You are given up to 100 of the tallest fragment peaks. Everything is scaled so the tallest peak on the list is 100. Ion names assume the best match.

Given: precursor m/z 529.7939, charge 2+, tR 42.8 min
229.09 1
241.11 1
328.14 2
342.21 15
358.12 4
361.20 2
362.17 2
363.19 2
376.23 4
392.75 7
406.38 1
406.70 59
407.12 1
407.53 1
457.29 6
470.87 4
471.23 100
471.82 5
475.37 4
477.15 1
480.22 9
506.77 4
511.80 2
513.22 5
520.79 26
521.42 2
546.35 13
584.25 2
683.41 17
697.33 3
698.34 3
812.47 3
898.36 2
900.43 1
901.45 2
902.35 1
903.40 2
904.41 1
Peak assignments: 471.23 [b6^2]; 406.70 [b5^2]; 520.79 [parent-18^2]; 683.41 [b4 or y6]; 342.21 [y6^2 or b4^2]; 546.35 [b3]; 457.29 [b2-18]; 513.22 [y4]; 475.37 [b2]; 358.12 [y3-18]; 812.47 [b5]; 584.25 [y5]
Best match: (tmtpro)-AVAHEEV
P(correct): 99%
Mass error: +0.4 ppm
Matched intensity: 79%
Bond coverage: 4 of 6
Measured neutral mass: 1057.573 Da
Residues the ladder does not order: A1-V2, H4-E5

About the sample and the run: Sample source (organism): Streptomyces formicae. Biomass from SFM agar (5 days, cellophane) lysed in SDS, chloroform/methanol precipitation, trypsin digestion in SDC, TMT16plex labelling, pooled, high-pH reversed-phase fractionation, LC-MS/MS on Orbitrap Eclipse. Enzyme: trypsin. Instrument = Orbitrap Eclipse; fragmentation = CID. Fragment m/z values are accurate only to about 0.5.